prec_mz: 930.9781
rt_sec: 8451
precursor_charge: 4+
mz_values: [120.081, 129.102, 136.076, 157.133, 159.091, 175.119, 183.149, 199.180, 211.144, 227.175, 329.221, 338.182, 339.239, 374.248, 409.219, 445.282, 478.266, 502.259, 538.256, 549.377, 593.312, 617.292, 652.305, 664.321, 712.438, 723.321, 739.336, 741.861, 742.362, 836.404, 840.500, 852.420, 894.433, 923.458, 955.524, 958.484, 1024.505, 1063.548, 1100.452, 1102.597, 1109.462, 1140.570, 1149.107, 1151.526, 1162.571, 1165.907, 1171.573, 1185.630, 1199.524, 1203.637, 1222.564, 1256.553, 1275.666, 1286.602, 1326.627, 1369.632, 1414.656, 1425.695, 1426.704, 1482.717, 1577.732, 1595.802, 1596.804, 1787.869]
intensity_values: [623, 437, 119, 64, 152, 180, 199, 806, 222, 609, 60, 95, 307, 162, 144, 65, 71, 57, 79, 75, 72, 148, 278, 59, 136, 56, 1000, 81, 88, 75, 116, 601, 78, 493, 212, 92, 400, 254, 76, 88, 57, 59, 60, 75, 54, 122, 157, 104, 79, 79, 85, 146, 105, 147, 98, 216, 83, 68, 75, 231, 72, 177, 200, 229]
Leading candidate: LLFAWEGWHDAVGIPLKPLYQDFTAISNEAYR
Estimated confidence: 99%
Other contenders: none in contention
Modifications: none
Elemental formula: C177H254N42O47
Monoisotopic mass: 3719.8777 Da
Mass error: +1.5 ppm
Share of listed intensity explained: 77%
Backbone bonds with an ion: 22 of 31
Species: Mus musculus
Assignments:
175.12 → y_1
338.18 → y_2
409.22 → y_3
538.26 → y_4
652.31 → y_5
739.34 → y_6
852.42 → y_7
923.46 → y_8
1024.51 → y_9
1171.57 → y_10
1286.60 → y_11
1414.66 → y_12
1577.73 → y_13
1787.87 → y_15
894.43 → y_15 2+
958.48 → y_16 2+
1063.55 → y_18 2+
227.18 → b_2
445.28 → b_4
1140.57 → b_9
1326.63 → b_11
1425.70 → b_12
1482.72 → b_13
741.86 → b_13 2+
1595.80 → b_14
1275.67 → b_22 2+
199.18 → a_2
183.15 → int. IP-CO
211.14 → int. IP
339.24 → int. PLK
549.38 → int. PLKPL
617.29 → int. PLYQD
712.44 → int. PLKPLY
120.08 → immonium F
136.08 → immonium Y
159.09 → immonium W
742.36 → b_13 2+ isotope
1426.70 → b_12 isotope
1596.80 → b_14 isotope

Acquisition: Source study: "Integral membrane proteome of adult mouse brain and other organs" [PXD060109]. Derived from Mus musculus. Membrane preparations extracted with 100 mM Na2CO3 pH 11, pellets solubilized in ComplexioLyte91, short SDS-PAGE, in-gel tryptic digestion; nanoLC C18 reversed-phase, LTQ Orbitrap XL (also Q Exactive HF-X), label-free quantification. Experimental condition: genotype: wild type; material: intestine; extract: integral membrane fraction (carbonate-extracted); time: adult. The digest was prepared with trypsin.